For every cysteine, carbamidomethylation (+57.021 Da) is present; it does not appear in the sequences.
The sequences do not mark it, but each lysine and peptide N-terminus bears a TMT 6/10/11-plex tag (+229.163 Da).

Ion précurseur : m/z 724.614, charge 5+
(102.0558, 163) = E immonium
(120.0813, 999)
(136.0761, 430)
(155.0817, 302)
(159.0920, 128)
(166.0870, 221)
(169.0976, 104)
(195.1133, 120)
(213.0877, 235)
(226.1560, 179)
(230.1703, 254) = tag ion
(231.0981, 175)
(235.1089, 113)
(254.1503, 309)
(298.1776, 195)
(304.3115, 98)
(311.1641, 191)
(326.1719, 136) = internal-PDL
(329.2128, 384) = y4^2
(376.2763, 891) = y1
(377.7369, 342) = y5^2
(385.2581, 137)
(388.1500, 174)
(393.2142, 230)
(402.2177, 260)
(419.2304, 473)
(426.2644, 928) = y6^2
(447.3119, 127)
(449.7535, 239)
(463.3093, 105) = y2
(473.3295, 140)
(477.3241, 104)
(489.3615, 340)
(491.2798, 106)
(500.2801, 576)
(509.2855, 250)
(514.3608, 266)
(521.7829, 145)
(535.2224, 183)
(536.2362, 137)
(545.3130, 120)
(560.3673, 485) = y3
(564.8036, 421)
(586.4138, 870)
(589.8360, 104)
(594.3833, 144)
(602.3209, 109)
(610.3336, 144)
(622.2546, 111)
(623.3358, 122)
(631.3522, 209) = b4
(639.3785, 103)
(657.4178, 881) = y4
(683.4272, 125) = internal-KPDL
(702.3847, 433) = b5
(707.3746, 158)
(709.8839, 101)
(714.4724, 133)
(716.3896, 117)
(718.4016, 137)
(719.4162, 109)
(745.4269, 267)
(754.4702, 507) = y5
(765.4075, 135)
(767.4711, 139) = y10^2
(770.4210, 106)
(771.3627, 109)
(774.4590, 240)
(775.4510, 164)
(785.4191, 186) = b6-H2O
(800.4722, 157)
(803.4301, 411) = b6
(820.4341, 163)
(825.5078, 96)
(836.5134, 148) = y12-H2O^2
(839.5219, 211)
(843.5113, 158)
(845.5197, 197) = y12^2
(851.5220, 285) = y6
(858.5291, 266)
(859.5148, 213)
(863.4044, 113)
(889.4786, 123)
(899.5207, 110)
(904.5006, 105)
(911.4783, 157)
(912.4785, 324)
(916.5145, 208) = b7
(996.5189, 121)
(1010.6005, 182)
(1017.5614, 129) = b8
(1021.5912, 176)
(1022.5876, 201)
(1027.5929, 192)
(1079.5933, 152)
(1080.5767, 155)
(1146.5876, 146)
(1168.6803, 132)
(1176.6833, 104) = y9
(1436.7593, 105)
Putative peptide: MQAAATLTEVANGIESLGVKPDLPPPPSK [99%]
Elemental formula: C153[13C]12H275N36[15N]3O48S; Calculated monoisotopic mass: 3618.0311 Da; Bond coverage: 14 of 28; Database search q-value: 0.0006; Protein: Host cell factor 1 (Hcfc1, D3ZN95); Location: 1786-1814; Order taken from the database: M1-A4, E9-L17, G18-V19, P21-L23

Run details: Sample species: Rattus norvegicus. The sample: material: adenohypophysis; multiplexed conditions: negative control and GnRH (gonadorelin) treated. The peptides result from digestion with trypsin. Spectra were acquired by HCD fragmentation; the instrument was Q Exactive HF.